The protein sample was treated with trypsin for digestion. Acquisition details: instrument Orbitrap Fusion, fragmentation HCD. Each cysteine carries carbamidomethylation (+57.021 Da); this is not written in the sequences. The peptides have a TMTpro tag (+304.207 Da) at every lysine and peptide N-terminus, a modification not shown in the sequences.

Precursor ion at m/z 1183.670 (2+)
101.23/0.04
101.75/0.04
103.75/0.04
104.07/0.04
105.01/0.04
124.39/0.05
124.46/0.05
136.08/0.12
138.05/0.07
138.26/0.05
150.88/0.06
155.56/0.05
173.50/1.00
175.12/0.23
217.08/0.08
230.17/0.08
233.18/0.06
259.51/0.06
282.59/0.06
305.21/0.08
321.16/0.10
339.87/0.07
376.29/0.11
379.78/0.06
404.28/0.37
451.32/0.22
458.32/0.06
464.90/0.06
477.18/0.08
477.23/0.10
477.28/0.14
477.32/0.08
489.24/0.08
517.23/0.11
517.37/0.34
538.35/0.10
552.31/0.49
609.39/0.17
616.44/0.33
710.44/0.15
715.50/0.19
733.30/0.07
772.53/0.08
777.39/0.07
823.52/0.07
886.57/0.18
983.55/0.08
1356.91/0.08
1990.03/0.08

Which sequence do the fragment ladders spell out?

Precursor at m/z 1183.670 and 2+, hence neutral mass 2365.325 Da.

The y-ion series, read from the C-terminus, with a start of 19.018 (water plus a proton):
y1 451.32: +432.30 = K(+304.21)
y2 538.35: +87.03 = S
y3 609.39: +71.04 = A
y4 710.44: +101.05 = T
y5 823.52: +113.08 = L/I
y6 983.55: +160.03 = C(+57.02)
Taking the last y ion from MH+ leaves 1382.78 = a gap, not read here

In the b series, reading runs from the N-terminus and begins at a proton (1.007):
b1 404.28: +403.27 = V with the terminal +304.21
b2 517.37: +113.09 = L/I
b3 616.44: +99.07 = V
b4 715.50: +99.06 = V
b5 772.53: +57.03 = G
b6 886.57: +114.04 = N

Joining the ladders at b 886.57 and y 983.55: 497.22 = a gap, not read here

These singly charged ions give only part of the sequence: VLVVGN[gap 497.22]CLTASK. Read L as L or I.

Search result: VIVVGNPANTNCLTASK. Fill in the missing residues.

The gap of 497.22 is PANTN, calculated 497.223.
Total: 2365.328 Da calculated, 2365.325 Da from the precursor.

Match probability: 99%
Fragment assignments:
404.28	b1
517.37	b2
616.44	b3
451.32	y1
715.50	b4
886.57	b6
609.39	y3
710.44	y4
376.29	a1
538.35	y2
772.53	b5
983.55	y6
305.21	cleaved tag
823.52	y5